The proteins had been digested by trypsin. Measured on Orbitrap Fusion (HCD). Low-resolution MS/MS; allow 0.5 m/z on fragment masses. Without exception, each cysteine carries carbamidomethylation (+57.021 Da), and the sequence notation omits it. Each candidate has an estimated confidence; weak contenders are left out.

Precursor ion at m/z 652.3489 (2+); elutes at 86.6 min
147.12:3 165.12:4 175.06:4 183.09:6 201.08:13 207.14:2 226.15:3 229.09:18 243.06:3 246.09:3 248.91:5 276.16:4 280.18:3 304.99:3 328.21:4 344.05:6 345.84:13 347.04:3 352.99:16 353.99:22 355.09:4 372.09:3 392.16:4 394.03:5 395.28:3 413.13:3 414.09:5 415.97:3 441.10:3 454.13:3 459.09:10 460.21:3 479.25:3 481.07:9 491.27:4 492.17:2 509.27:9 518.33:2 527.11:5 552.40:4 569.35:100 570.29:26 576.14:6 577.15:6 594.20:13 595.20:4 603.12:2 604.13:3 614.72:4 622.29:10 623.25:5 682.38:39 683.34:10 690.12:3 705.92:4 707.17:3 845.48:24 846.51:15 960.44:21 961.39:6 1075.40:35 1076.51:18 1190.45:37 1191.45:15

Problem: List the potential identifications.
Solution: IDDDYLPLLAR (99%)

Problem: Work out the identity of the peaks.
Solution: 569.35 y5 | 682.38 y6 | 1190.45 y10 | 1075.40 y9 | 570.29 y5 isotope | 845.48 y7 | 960.44 y8 | 229.09 b2 | 1076.51 y9 isotope | 1191.45 y10 isotope | 846.51 y7 isotope | 594.20 a5 | 201.08 a2 | 459.09 b4 | 622.29 b5 | 683.34 y6 isotope | 481.07 y8^2 | 961.39 y8 isotope | 344.05 b3 | 623.25 b5 isotope | 175.06 y1 | 246.09 y2 | 460.21 b4 isotope | 441.10 b4-18 | 604.13 b5-18

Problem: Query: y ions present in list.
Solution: y1, y2, y5, y6, y7, y8, y9 and y10.

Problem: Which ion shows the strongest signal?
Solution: You are looking at y5 at m/z 569.35, which corresponds to the last 5 residues (PLLAR), charge 1+.